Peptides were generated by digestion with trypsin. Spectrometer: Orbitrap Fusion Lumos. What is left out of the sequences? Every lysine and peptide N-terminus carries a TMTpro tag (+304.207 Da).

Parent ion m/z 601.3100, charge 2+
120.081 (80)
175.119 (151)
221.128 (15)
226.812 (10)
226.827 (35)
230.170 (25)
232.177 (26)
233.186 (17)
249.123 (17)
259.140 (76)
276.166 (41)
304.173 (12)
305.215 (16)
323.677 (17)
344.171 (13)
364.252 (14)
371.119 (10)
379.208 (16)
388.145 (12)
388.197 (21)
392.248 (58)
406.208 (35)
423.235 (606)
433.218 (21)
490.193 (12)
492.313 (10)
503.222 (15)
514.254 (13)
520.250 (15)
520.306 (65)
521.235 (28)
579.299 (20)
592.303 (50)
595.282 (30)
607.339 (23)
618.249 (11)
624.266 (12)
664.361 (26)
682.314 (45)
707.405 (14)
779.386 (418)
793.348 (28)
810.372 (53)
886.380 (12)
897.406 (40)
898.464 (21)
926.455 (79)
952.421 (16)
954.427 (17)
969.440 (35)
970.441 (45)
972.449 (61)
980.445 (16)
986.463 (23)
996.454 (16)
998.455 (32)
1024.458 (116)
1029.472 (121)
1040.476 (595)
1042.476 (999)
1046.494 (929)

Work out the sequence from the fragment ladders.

A precursor at m/z 601.3100 with charge 2+ means a neutral mass of 1200.605 Da.

For the y series, read from the C-terminus and start from water plus a proton (19.018):
y1 175.119: +156.101 = R
y2 276.166: +101.047 = T
y3 423.235: +147.069 = F
y5 595.282: +172.047 = a gap consistent with D + G
y6 682.314: +87.032 = S
y7 810.372: +128.058 = Q
Spacing between the final y ion and MH+: 391.24 = S with the terminal +304.21

With a proton (1.007) as the starting point, the b ladder from the N-terminus reads:
b1 392.248: +391.241 = S with the terminal +304.21
b2 520.306: +128.058 = Q
b3 607.339: +87.033 = S
b4 664.361: +57.022 = G
b5 779.386: +115.025 = D
b6 926.455: +147.069 = F
End of the b ladder to MH+ - H2O: 257.15 = a gap consistent with R + T

The peptide in the match is SQSGDFTR, at 1200.606 Da by calculation.

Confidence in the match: almost certain
Identified fragments:
- y3, 423.235
- b5, 779.386
- y1, 175.119
- imm(F), 120.081
- b6, 926.455
- y2-17, 259.140
- b2, 520.306
- b1, 392.248
- y7, 810.372
- precursor-18^2, 592.303
- y6, 682.314
- y2, 276.166
- y3-17, 406.208
- y5, 595.282
- y7-17, 793.348
- y4-17, 521.235
- b4, 664.361
- b3, 607.339
- a6, 898.464
- whole tag, 305.215
- y4-18, 520.250
- a1, 364.252
- internal QSGD, 388.145
- a2, 492.313